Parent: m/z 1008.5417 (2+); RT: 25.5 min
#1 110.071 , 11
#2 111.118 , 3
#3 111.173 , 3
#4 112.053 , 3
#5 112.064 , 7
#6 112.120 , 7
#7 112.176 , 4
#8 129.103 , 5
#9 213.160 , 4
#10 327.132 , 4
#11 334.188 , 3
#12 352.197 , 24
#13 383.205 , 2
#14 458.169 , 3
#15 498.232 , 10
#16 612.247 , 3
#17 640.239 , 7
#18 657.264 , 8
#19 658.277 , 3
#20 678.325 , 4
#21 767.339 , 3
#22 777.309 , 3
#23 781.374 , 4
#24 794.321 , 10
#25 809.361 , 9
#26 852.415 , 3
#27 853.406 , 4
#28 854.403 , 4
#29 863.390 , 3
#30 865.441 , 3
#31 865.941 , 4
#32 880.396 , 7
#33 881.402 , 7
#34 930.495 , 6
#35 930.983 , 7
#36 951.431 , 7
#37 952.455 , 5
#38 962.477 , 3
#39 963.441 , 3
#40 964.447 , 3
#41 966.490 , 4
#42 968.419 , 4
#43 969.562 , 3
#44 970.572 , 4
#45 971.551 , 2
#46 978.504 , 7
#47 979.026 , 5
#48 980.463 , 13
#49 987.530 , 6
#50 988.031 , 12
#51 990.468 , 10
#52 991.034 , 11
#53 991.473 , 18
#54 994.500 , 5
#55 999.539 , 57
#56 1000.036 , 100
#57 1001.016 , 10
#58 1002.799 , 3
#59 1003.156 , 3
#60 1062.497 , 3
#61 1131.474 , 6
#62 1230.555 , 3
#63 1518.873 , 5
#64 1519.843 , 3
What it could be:
- RPEDREALLQAALSGHPR 60%
Precursor neutral mass: 2015.069 Da
Annotation: parent-NH3++ at 1000.036, parent-H2O++ at 999.539, Imm-H at 110.071, b4 at 498.232, y17++ at 930.495, y14 at 1518.873, b3 at 383.205

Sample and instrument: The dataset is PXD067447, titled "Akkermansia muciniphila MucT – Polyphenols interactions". The sample was prepared from Akkermansia muciniphila ATCC BAA-835. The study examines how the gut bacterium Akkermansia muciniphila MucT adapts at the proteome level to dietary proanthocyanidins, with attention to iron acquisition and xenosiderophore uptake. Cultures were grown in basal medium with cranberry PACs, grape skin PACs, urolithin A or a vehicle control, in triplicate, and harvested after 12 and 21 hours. Conditions of this sample: strain: MucT (ATCC BAA-835); material: cells; medium: basal medium; treatment: vehicle control; time: 21 h. Protease for the digest: trypsin. Mass spectrometer Orbitrap Exploris 480, fragmentation HCD.